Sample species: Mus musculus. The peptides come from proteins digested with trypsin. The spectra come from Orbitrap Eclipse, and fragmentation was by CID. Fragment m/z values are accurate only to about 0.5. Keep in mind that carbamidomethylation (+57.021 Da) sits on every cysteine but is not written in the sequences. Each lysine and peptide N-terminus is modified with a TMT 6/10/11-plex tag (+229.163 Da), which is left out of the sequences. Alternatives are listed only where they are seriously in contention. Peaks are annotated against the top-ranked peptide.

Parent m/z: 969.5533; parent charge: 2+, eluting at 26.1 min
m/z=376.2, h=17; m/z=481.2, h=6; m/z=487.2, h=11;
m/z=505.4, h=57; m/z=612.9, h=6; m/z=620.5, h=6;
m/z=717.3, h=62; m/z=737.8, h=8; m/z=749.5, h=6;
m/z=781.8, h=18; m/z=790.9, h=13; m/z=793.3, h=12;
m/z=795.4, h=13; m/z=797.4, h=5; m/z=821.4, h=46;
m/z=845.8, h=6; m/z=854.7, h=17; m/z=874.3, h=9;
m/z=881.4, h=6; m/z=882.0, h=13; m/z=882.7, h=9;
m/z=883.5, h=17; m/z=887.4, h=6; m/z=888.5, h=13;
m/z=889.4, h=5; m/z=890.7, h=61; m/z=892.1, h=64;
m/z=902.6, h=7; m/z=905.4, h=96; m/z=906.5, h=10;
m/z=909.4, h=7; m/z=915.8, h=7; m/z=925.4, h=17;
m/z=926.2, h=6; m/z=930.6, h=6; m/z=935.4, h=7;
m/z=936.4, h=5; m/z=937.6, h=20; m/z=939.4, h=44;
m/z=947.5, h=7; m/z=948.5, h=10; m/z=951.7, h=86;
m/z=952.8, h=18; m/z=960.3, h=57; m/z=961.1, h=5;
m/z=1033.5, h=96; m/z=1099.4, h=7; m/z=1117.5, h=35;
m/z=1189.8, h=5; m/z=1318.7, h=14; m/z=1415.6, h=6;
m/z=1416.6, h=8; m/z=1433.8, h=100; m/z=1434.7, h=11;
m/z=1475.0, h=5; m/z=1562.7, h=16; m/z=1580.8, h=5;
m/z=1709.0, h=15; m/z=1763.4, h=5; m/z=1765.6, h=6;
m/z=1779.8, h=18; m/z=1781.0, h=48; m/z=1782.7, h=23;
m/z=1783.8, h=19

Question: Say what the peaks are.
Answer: [(376.2, "y1"), (505.4, "y2"), (749.5, "y4"), (905.4, "y5"), (1117.5, "y7"), (737.8, "y8²⁺"), (821.4, "b3"), (1033.5, "b5"), (1189.8, "b6"), (1318.7, "b7"), (1433.8, "b8"), (717.3, "b8²⁺"), (1562.7, "b9"), (781.8, "b9²⁺"), (487.2, "y2-H2O"), (887.4, "y5-H2O"), (1099.4, "y7-H2O"), (797.4, "y9-H2O²⁺"), (1415.6, "b8-H2O"), (1416.6, "b8-NH3"), (793.3, "a3"), (960.3, "precursor-H2O²⁺"), (906.5, "y5+i"), (1434.7, "b8+i")]

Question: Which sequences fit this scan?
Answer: PHKPDREDEK - 0.99